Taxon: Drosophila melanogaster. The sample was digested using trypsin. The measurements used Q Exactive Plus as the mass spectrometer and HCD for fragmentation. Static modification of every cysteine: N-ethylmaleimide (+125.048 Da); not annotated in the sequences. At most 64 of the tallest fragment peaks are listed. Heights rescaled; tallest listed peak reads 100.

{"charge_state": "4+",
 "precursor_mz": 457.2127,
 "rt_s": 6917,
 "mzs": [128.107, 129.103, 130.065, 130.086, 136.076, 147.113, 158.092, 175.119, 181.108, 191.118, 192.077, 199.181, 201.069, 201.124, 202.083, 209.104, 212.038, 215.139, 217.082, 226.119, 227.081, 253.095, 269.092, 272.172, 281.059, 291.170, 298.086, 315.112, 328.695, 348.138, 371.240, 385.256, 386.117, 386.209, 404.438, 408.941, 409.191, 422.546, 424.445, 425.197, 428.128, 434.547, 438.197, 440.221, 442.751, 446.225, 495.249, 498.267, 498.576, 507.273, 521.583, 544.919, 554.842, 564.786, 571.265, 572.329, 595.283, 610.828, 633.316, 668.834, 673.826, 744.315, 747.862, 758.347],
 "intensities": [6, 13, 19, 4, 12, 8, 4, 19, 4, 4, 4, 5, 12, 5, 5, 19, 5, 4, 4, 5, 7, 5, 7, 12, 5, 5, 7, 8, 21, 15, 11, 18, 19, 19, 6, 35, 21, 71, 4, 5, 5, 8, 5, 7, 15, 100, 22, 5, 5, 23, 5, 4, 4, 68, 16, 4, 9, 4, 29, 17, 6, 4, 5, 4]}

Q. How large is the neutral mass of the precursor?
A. 1824.822 Da, where the mass equals 4 times (m/z − 1.00728).

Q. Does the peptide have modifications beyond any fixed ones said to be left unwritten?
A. No, none.

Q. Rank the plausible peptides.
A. NCFAHDEIDRDLPR
Estimated confidence: almost certain, 99%

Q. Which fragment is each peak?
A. 158.092 -> y1-NH3, 175.119 -> y1, 181.108 -> internal AH-CO, 209.104 -> internal AH, 253.095 -> internal HD, 272.172 -> y2, 315.112 -> a2, 328.695 -> y5++, 385.256 -> y3, 386.209 -> y6++, 422.546 -> y10+++, 442.751 -> y7++, 446.225 -> y11+++, 495.249 -> y12+++, 498.267 -> y8-H2O++, 507.273 -> y8++, 564.786 -> y9++, 571.265 -> y13+++, 633.316 -> y10++, 668.834 -> y11++

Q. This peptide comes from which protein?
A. GH16847p (Tbc1d8-9, Q9VP46), residues 501 to 514.